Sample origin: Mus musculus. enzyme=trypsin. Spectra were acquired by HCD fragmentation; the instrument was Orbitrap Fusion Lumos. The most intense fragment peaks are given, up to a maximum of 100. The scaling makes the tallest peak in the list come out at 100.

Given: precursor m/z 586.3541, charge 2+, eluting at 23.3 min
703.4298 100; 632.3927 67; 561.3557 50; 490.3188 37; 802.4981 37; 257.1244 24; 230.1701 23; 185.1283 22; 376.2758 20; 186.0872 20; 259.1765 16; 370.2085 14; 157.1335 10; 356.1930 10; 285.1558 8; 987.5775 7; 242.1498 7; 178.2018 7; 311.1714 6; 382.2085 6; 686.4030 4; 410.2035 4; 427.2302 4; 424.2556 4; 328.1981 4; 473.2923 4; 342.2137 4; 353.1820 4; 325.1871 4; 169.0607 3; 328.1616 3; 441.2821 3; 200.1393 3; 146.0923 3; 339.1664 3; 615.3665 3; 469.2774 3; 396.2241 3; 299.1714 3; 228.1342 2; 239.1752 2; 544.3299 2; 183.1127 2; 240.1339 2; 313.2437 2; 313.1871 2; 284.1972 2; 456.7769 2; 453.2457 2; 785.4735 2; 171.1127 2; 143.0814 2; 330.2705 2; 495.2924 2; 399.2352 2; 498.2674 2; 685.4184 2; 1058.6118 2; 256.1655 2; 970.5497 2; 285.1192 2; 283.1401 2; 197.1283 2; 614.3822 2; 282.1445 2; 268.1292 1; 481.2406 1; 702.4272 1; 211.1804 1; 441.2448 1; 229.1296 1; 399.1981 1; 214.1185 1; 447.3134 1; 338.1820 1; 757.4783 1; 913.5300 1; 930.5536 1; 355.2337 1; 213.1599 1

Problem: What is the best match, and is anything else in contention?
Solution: IAGQVAAANK[+229.1629] (confidence 0.99)

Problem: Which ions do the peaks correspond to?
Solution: 143.08 -> int(AA), 157.13 -> a2, 171.11 -> int(VA), 185.13 -> b2, 186.09 -> int(GQ), 200.14 -> int(QV-CO), 214.12 -> int(AAA), 228.13 -> int(QV), 230.17 -> whole tag, 242.15 -> b3, 257.12 -> int(AGQ), 285.16 -> int(GQV), 299.17 -> int(QVA), 313.19 -> int(VAAA), 328.16 -> int(AAAN), 342.21 -> a4, 353.18 -> b4-NH3, 356.19 -> int(AGQV), 370.21 -> b4, 376.28 -> y1, 441.28 -> a5, 469.28 -> b5, 473.29 -> y2-NH3, 490.32 -> y2, 544.33 -> y3-NH3, 561.36 -> y3, 614.38 -> y4-H2O, 615.37 -> y4-NH3, 632.39 -> y4, 686.40 -> y5-NH3, 703.43 -> y5, 785.47 -> y6-NH3, 802.50 -> y6, 913.53 -> y7-NH3, 930.55 -> y7, 970.55 -> y8-NH3, 987.58 -> y8, 1058.61 -> y9